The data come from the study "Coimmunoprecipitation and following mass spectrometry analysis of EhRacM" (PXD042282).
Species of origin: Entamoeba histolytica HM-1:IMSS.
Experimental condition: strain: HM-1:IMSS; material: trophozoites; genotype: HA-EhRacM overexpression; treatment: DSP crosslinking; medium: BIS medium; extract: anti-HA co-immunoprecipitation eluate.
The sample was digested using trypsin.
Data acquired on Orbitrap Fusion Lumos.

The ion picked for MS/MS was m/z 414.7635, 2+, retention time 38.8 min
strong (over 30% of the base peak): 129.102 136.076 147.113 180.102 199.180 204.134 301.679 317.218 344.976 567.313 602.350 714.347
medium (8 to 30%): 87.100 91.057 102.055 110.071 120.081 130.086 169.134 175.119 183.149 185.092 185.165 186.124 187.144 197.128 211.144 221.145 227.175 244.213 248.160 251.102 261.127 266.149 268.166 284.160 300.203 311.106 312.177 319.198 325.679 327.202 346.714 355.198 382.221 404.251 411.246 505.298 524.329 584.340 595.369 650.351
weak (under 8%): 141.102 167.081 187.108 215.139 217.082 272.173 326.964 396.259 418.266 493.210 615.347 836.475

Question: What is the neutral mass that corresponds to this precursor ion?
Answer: The m/z less the proton mass (1.00728), all multiplied by 2, is 827.512 Da.

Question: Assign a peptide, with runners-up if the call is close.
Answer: ILPSVATK (high, 99%)

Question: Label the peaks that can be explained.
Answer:
y1	147.113
y2	248.160
y3	319.198
y4	418.266
y5	505.298
y6	602.350
y6++	301.679
b2	227.175
y1-H2O	129.102
y1-NH3	130.086
y6-H2O	584.340
a2	199.180
int. PSV-H2O	266.149
int. PSV	284.160
int. PSVA	355.198
Probably co-isolated: IM[Oxidation]YSIGK, 2+, precursor 414.22. Ions: y2 204.134, b2 261.127, y3 317.218, y4 404.251, y5 567.313, y6 714.347